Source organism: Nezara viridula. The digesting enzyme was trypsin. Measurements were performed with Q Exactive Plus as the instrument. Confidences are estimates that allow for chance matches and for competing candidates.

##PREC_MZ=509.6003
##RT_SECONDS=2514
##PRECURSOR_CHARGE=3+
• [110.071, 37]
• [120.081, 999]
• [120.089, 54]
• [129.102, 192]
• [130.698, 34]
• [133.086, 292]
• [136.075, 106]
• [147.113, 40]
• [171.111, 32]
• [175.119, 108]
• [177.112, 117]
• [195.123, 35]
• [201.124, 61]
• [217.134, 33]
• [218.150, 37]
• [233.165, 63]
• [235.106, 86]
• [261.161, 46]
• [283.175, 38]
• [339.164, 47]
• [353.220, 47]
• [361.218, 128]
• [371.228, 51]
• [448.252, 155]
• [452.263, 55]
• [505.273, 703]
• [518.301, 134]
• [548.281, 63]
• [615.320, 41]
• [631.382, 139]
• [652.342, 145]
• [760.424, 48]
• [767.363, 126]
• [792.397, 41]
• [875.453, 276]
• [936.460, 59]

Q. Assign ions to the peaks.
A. 120.081 -> immonium F, 175.119 -> y1, 177.112 -> b3-18^2, 233.165 -> int(FL-28), 261.161 -> int(FL), 353.220 -> b3-18, 361.218 -> y3, 371.228 -> b3, 448.252 -> y4, 505.273 -> y5, 518.301 -> b4, 631.382 -> b5, 652.342 -> y6, 760.424 -> b6, 767.363 -> y7, 875.453 -> b7

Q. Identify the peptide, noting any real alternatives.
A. KLEFLEDFGSSVR
Match confidence: very strong
Next best: none close